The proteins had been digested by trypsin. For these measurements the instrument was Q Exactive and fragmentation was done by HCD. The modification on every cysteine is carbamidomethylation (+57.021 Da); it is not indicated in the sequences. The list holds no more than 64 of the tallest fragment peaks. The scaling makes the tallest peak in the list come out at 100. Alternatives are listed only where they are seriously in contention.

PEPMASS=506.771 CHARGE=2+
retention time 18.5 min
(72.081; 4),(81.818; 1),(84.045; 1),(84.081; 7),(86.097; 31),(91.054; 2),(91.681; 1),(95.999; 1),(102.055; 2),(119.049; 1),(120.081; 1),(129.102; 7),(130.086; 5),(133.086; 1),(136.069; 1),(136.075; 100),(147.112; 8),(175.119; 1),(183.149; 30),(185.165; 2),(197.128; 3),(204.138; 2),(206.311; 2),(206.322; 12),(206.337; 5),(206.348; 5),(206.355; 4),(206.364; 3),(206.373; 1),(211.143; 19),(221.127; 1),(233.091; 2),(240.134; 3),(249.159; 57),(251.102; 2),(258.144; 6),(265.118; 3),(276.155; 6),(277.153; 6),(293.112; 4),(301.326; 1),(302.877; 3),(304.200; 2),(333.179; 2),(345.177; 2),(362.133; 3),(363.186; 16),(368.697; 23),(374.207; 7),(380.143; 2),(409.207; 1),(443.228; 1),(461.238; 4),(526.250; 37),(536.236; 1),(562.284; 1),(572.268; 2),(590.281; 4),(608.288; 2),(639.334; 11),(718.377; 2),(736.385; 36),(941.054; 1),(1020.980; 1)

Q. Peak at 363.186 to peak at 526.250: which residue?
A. Subtraction gives 163.064, which matches the residue mass of tyrosine (Y) (163.063).

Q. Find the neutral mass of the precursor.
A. It is 1011.527 Da, since (m/z − 1.00728) × 2 gives that value.

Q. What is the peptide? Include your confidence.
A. YLPIYSEK, probability 0.99

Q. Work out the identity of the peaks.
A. [(84.045, "immonium E-H2O"), (84.081, "immonium K-NH3"), (86.097, "immonium L/I"), (102.055, "immonium E"), (129.102, "y1-H2O"), (130.086, "y1-NH3"), (136.075, "immonium Y"), (147.112, "y1"), (183.149, "int LP-CO"), (211.143, "int LP"), (233.091, "int YS-H2O"), (249.159, "a2"), (251.102, "int YS"), (258.144, "y2-H2O"), (276.155, "y2"), (277.153, "b2"), (345.177, "y3-H2O"), (362.133, "int YSE-H2O"), (363.186, "y3"), (368.697, "y6²⁺"), (374.207, "b3"), (380.143, "int YSE"), (461.238, "int PIYS"), (526.250, "y4"), (590.281, "int PIYSE"), (639.334, "y5"), (718.377, "y6-H2O"), (736.385, "y6")]

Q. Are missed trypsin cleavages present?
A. No, none.

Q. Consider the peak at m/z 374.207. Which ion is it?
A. The signal at m/z 374.207 is annotated b3: the first 3 residues (YLP), charge 1+.